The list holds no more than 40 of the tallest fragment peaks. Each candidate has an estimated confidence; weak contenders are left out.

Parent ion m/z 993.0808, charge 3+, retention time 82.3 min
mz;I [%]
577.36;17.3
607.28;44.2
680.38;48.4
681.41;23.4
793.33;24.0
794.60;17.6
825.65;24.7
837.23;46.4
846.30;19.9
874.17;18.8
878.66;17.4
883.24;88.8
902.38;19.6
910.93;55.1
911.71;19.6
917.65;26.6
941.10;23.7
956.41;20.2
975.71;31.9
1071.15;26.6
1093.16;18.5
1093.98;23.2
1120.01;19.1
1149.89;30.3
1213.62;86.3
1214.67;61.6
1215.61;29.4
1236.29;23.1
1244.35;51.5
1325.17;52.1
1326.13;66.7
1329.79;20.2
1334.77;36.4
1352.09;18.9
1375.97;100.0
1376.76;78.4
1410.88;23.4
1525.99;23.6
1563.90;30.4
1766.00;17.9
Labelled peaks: 680.38 y5; 793.33 y6 +I; 956.41 y7 +Y; 1213.62 y9 +PC[Carbamidomethyl]; 607.28 y9++; 837.23 y13++; 1120.01 y18++; 1325.17 y21++ +YC[Carbamidomethyl]S; 1375.97 y22++ +T; 917.65 y22+++; 825.65 b14++; 883.24 b15++ +D; 1093.16 b18++ +PC[Carbamidomethyl]Y; 1149.89 b19++ +I; 874.17 b15-H2O++; 681.41 y5 isotope; 1214.67 y9 isotope
Candidate: NLTYC[Carbamidomethyl]SVC[Carbamidomethyl]GHITDQDPC[Carbamidomethyl]YIC[Carbamidomethyl]EDTR
Match confidence: 90%
Share of listed intensity explained: 51% | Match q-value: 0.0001 | Protein: Recombination protein RecR (recR, P24277) | Protein positions: 53-76 | Residues whose order the peaks leave open: N1-L2, Y4-S6, V7-I11, T12-Q14, P16-C17, C20-R24

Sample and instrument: The sample was sourced from Bacillus subtilis subsp. subtilis str. 168. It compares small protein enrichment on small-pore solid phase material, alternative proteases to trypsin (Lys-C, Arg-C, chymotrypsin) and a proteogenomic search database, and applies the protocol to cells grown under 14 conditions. Conditions of this sample: strain: 168 trp+; material: cells; extract: trypsin digest; method: LTQ Orbitrap Elite, CID. Peptides were generated by digestion with trypsin. These are CID spectra. Fragment tolerance: 0.5 m/z.